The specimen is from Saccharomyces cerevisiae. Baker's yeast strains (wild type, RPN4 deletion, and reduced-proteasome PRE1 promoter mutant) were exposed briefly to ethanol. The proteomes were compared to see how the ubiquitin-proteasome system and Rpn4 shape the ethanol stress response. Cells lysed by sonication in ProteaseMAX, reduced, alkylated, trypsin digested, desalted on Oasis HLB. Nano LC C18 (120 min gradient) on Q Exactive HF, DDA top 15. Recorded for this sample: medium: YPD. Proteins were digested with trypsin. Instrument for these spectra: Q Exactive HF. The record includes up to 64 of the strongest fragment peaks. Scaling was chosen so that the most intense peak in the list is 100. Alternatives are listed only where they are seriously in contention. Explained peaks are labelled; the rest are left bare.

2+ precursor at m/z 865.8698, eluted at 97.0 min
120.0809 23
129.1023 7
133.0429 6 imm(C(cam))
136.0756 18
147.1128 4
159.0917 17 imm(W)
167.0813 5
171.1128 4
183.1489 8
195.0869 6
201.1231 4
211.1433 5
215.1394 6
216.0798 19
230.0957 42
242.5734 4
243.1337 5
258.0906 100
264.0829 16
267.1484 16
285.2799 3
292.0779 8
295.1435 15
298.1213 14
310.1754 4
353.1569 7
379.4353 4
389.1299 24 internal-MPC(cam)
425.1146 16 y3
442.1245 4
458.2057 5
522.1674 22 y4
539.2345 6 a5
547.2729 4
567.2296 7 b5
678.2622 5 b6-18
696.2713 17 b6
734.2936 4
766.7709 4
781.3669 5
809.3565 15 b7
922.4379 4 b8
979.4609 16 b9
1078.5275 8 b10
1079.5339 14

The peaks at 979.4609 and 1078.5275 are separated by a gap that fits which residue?
The spacing of 99.0666 matches valine (V), whose residue mass is 99.0684.

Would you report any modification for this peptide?
Yes, modified as follows: carbamidomethylation on C13.

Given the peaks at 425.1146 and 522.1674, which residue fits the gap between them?
The peaks are 97.0528 apart, matching proline (P) with residue mass 97.0528.

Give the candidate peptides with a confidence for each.
GEGHWEILGVMPC(cam)MD (firm, 99%)

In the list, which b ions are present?
b5, b6, b7, b8, b9 and b10.

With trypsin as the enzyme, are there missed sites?
No site was missed.